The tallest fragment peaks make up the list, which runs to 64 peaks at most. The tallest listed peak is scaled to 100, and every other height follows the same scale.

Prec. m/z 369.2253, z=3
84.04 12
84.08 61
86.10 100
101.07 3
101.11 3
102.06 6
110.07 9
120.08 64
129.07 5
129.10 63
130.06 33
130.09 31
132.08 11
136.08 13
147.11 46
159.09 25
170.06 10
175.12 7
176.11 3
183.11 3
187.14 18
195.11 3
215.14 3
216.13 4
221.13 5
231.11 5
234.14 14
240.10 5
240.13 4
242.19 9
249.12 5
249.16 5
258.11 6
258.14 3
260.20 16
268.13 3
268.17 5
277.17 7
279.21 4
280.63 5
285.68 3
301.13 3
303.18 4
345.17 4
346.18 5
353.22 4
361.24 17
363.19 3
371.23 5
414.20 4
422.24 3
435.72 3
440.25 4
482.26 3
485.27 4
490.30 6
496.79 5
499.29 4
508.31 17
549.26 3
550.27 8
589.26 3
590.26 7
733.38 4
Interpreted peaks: E-H2O immonium at 84.04; K-NH3 immonium at 84.08; L/I immonium at 86.10; Q immonium at 101.07; K immonium at 101.11; E immonium at 102.06; F immonium at 120.08; y1-H2O at 129.10; y1-NH3 at 130.09; y1 at 147.11; int. TI-CO at 187.14; int. TI at 215.14; int. FT-CO at 221.13; int. FT-H2O at 231.11; int. EQ-H2O at 240.10; int. KE-H2O at 240.13; b2 at 242.19; int. FT at 249.12; int. EQ at 258.11; int. KE at 258.14; y2 at 260.20; b3-H2O at 353.22; y3 at 361.24; b3 at 371.23; b4-NH3 at 482.26; int. KEQV at 485.27; y4-H2O at 490.30; y8²⁺ at 496.79; b4 at 499.29; y4 at 508.31
Leading candidate: LKEQVFTIK (99%)
Molecular formula: C52H88N12O14 | Error: -0.2 ppm | Matched intensity: 70% | Taxon: Mytilus edulis | Precursor neutral mass: 1104.654 Da

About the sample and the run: The analysed material came from Mytilus edulis. The sample: material: digestive gland mitochondria; extract: phosphoprotein enrichment; treatment: hypoxia-reoxygenation (10 min anoxia, 15 min reoxygenation). Protease used: trypsin. The data come from Q Exactive.